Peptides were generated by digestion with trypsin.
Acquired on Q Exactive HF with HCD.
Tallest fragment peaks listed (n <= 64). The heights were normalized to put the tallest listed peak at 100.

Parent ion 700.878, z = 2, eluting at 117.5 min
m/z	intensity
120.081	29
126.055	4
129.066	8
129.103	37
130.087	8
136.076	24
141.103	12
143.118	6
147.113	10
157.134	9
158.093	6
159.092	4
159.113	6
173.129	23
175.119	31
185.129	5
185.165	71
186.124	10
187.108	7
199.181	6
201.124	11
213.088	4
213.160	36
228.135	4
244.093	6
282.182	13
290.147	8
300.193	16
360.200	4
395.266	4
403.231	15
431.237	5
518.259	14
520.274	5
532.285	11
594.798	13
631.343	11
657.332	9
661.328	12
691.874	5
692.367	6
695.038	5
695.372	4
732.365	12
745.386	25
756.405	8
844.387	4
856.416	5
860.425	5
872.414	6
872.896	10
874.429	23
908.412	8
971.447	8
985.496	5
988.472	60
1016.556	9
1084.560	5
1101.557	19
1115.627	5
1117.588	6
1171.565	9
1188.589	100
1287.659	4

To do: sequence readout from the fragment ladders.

With m/z 700.878 and charge 2+, the precursor has a neutral mass of 1399.741 Da.

Stepping through the y ions from the C-terminus, beginning from water plus a proton (19.018):
y1 175.119: +156.101 = R
y2 290.147: +115.028 = D
y3 403.231: +113.084 = L/I
y4 518.259: +115.028 = D
y5 631.343: +113.084 = L/I
y6 745.386: +114.043 = N
y7 874.429: +129.043 = E
y8 988.472: +114.043 = N
y9 1101.557: +113.085 = L/I
y10 1188.589: +87.032 = S
y11 1287.659: +99.070 = V
Remainder from the last y ion to MH+: 113.09 = L/I

b series, read from the N-terminus, beginning at a proton (1.007):
b2 213.160: +212.153 = a gap (could be L/I + V, in either order)
b3 300.193: +87.033 = S

The assignment is LVSLNENLDIDR, and calculation gives its mass as 1399.731 Da. Note that the steps do not separate L from I.

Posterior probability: 99%
Ions assigned: 158.093 (y(1)-NH3) | 159.113 (int(VS-CO)) | 173.129 (int(SL-CO)) | 175.119 (y(1)) | 185.165 (a(2)) | 187.108 (int(VS)) | 201.124 (int(SL)) | 213.160 (b(2)) | 228.135 (int(LN)) | 244.093 (int(NE)) | 282.182 (b(3)-H2O) | 290.147 (y(2)) | 300.193 (b(3)) | 395.266 (b(4)-H2O) | 403.231 (y(3)) | 518.259 (y(4)) | 594.798 (y(10)²⁺) | 631.343 (y(5)) | 691.874 (precursor-H2O²⁺) | 692.367 (precursor-NH3²⁺) | 745.386 (y(6)) | 856.416 (y(7)-H2O) | 874.429 (y(7)) | 971.447 (y(8)-NH3) | 988.472 (y(8)) | 1101.557 (y(9)) | 1171.565 (y(10)-NH3) | 1188.589 (y(10)) | 1287.659 (y(11))